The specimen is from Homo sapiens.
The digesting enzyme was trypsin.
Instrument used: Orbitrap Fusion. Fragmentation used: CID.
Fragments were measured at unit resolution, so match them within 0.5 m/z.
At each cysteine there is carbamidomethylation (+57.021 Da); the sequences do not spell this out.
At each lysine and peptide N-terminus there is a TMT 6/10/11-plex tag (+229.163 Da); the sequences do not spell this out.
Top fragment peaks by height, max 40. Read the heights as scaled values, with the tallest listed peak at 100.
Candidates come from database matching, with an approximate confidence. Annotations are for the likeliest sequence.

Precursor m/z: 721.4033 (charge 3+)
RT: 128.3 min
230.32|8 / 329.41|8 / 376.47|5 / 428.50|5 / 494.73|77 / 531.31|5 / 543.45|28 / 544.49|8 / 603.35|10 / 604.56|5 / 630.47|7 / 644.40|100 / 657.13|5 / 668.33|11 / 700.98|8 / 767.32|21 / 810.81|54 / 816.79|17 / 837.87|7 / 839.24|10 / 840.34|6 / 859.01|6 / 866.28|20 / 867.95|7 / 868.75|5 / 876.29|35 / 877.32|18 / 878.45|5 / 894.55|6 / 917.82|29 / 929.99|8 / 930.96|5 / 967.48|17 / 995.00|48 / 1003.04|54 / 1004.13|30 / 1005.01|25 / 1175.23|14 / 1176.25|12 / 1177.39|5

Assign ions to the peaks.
{"531.31": "y4", "494.73": "y6^2 +KV", "810.81": "y12^2", "867.95": "y13^2 +D", "917.82": "y14^2 +V", "329.41": "b1 +V", "428.50": "b2 +V", "543.45": "b3 +D", "876.29": "b6 +SMD", "816.79": "b11^2", "866.28": "b12^2 +V", "929.99": "b13^2 +Q", "995.00": "b14^2 +E", "859.01": "y13-H2O^2", "767.32": "y11^2 or b10^2", "544.49": "b3 13C", "877.32": "b6 13C"}

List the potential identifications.
1. VVDSMDALDKVVQER - 99%

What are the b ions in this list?
b1, b2, b3, b6, b11, b12, b13 and b14.

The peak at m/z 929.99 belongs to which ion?
m/z 929.99, ion b13^2, the first 13 residues (VVDSMDALDKVVQ), charge 2+.

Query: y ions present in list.
y4, y6, y12, y13 and y14.

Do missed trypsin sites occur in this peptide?
n = 1; after K10.